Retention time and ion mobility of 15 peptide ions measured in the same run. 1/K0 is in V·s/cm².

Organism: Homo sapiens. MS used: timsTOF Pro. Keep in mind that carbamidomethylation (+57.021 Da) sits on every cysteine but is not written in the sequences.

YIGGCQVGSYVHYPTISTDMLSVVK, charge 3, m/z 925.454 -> 1/K0 1.042, RT 81.3 min
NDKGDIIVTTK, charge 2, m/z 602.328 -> 1/K0 0.932, RT 23.8 min
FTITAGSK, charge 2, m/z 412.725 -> 1/K0 0.759, RT 28.8 min
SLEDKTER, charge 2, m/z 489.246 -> 1/K0 0.838, RT 1.8 min
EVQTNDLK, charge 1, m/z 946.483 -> 1/K0 1.292, RT 17.8 min
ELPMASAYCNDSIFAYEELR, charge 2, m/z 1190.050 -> 1/K0 1.276, RT 86.2 min
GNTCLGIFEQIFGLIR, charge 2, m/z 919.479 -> 1/K0 1.142, RT 110.0 min
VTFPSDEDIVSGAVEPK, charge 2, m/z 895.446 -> 1/K0 1.132, RT 65.6 min
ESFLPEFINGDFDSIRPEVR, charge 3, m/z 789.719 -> 1/K0 0.953, RT 89.6 min
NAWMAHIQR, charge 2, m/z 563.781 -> 1/K0 0.904, RT 32.1 min
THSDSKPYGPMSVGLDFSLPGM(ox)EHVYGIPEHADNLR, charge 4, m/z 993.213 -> 1/K0 1.099, RT 72.3 min
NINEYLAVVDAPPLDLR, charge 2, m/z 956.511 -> 1/K0 1.160, RT 91.0 min
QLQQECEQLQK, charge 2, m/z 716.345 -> 1/K0 0.987, RT 26.2 min
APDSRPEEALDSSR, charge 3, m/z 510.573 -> 1/K0 0.809, RT 26.1 min
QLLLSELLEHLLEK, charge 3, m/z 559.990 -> 1/K0 0.855, RT 107.3 min